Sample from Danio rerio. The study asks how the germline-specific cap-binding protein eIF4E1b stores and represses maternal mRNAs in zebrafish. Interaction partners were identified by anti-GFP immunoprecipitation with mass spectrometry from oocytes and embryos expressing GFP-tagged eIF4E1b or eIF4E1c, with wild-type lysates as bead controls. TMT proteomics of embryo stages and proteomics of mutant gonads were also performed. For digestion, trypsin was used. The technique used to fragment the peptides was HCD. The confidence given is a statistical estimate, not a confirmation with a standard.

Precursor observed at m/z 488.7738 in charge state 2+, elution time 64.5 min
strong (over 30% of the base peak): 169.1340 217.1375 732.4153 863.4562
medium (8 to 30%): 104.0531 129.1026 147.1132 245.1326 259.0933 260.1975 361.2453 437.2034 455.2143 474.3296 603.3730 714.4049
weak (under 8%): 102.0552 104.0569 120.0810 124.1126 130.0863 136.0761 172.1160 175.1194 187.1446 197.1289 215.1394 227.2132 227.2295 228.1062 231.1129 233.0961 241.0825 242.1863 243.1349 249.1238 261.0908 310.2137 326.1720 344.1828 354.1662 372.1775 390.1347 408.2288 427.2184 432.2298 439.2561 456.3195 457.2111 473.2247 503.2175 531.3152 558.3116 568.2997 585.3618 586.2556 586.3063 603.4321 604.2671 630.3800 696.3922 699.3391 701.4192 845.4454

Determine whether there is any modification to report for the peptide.
No, there is none to report.

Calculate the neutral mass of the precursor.
Result 975.533 Da; calc: (m/z − 1.00728) × 2.

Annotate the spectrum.
y1 +K 147.1132; y2 +L 260.1975; y3 +T 361.2453; y4 +L 474.3296; y5 +E 603.3730; y6 +E 732.4153; y7 +M 863.4562; y7 2+ 432.2298; b2 +LM 245.1326; b4 +EE 503.2175; y1-H2O 129.1026; y1-NH3 130.0863; y2-H2O 242.1863; y4-H2O 456.3195; y5-H2O 585.3618; y6-H2O 714.4049; y7-H2O 845.4454; b6-H2O 699.3391; a2 217.1375; int LT-CO 187.1446; int LT-H2O 197.1289; int LT 215.1394; int ME-CO 233.0961; int EE-H2O 241.0825; int EL 243.1349; int EE 259.0933; int ME 261.0908; int ELT-H2O 326.1720; int ELT 344.1828; int EEL-H2O 354.1662; int EEL 372.1775; int MEE 390.1347; int EELT 473.2247; imm(E) 102.0552; imm(M) 104.0531

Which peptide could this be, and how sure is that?
LMEELTLK
Estimated probability: 99%